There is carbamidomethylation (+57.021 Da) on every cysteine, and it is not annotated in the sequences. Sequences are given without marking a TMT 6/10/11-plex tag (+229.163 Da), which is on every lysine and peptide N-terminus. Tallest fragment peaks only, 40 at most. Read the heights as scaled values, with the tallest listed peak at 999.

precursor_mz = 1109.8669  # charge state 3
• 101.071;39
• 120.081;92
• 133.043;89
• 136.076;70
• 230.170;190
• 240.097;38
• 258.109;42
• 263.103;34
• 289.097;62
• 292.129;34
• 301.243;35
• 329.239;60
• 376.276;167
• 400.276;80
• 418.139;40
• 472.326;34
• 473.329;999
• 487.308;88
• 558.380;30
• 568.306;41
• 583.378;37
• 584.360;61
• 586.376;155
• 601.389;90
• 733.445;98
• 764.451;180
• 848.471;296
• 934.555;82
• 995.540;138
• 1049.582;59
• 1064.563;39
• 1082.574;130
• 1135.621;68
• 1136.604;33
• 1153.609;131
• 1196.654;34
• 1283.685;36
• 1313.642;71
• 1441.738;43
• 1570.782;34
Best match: VASVFDFSACQEQDACSFDGIYQPK
Confidence: 0.99
Modified residues: only the fixed ones
Molecular formula: C141[13C]8H221N33[15N]2O47S2
Calculated monoisotopic mass: 3326.5630 Da
Explained intensity: 94%
Species: Rattus norvegicus
Observed mass: 3326.579 Da
Stretches of unproven order: Q11-C16, G20-I21
Assigned peaks: Q immonium = 101.071; F immonium = 120.081; C(cam) immonium = 133.043; Y immonium = 136.076; cleaved tag = 230.170; int. QE-H2O = 240.097; int. QE = 258.109; int. FD = 263.103; int. CQ = 289.097; int. YQ = 292.129; a1 = 301.243; b1 = 329.239; y1 = 376.276; b2 = 400.276; int. CQE = 418.139; y2 = 473.329; b3 = 487.308; a4 = 558.380; y3-H2O = 583.378; y3-NH3 = 584.360; b4 = 586.376; y3 = 601.389; b5 = 733.445; y4 = 764.451; b6 = 848.471; y6 = 934.555; b7 = 995.540; y7 = 1049.582; b8-H2O = 1064.563; b8 = 1082.574; b9 = 1153.609; y8 = 1196.654; y9 = 1283.685; b10 = 1313.642

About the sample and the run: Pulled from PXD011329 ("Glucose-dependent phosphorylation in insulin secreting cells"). Material from Rattus norvegicus was analysed. Experimental condition: strain: INS-1E; material: cell lysate; medium: Krebs-Ringer bicarbonate HEPES buffer; extract: TiO2 phosphopeptide-enriched; multiplexed conditions: high glucose 16.7 mM and low glucose 2.5 mM at 5, 30 and 60 min. The protein sample was treated with trypsin for digestion. Instrument of acquisition: LTQ Orbitrap Elite.